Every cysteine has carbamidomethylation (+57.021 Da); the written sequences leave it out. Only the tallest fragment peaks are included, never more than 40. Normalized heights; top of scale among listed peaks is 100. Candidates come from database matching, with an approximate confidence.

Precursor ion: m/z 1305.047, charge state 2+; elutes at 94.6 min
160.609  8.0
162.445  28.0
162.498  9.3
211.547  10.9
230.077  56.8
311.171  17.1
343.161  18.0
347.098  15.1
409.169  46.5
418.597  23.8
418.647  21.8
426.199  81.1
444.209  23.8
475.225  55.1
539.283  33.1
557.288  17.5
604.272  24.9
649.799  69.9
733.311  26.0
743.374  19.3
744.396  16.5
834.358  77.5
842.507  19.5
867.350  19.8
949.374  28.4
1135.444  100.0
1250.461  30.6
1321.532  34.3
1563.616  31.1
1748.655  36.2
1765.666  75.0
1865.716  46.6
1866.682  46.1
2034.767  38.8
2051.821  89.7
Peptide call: DNLTLWTSDNQADGEDTEEGREN (confidence 99%)
Formula: C104H157N31O48
Explained intensity: 62%
Bond coverage: 15 of 22
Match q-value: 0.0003
Stretches of unproven order: D1-N2, S8-D9, N10-Q11, G14-E15, G20-N23
Fragment ions: 230.077 b2, 343.161 b3, 426.199 b4-18, 444.209 b4, 475.225 y4, 539.283 b5-18, 557.288 b5, 604.272 y5, 733.311 y6, 743.374 b6, 834.358 y7, 949.374 y8, 1135.444 y10, 1250.461 y11, 1321.532 y12, 1563.616 y14, 1748.655 y16-17, 1765.666 y16, 2034.767 y18-18

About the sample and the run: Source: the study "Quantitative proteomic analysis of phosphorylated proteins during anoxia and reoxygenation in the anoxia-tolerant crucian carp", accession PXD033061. Sample from Carassius carassius. The sample: material: brain; extract: phosphopeptides (TiO2 enrichment). Digestion: trypsin. Instrument: Q Exactive.